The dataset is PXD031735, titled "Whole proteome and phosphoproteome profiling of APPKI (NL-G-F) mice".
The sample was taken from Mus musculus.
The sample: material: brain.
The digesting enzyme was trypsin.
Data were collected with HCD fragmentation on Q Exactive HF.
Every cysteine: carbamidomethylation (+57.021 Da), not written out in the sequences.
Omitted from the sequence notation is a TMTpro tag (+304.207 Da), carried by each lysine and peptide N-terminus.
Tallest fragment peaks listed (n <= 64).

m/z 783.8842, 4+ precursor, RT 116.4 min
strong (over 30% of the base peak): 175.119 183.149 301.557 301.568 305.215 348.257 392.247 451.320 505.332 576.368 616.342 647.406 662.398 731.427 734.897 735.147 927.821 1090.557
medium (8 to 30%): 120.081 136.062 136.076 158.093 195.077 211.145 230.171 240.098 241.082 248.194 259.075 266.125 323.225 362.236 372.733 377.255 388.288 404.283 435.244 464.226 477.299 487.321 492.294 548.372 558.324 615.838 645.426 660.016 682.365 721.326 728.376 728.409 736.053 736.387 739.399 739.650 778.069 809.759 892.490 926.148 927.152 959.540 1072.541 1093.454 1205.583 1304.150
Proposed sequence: SLPELDRDKS[Phospho]DS[Phospho]ETEGLVFAR 0.95
PTMs: phosphorylation on S10 and phosphorylation on S12; Calculated mass: 3131.5074 Da; Error: +0.1 ppm; Explained intensity: 28%; Cleavages seen: 10 of 20; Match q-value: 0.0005; Protein match: Erythrocyte membrane protein band 4.1 like 1 (Epb41l1, E9PV14); Residues the ladder does not order: P3-E4, L5-D6, K9-E13, T14-E15, G16-L17, V18-A20
Peak labels:
Imm-F: 120.081
y1-NH3: 158.093
y1: 175.119
whole tag: 305.215
b1: 392.247
b2-H2O: 487.321
y4: 492.294
b2: 505.332
b7²⁺: 558.324
b8²⁺: 615.838
y6: 662.398
b4: 731.427
y8: 892.490
b6: 959.540
y10-H3PO4: 1090.557
y11-H3PO4: 1205.583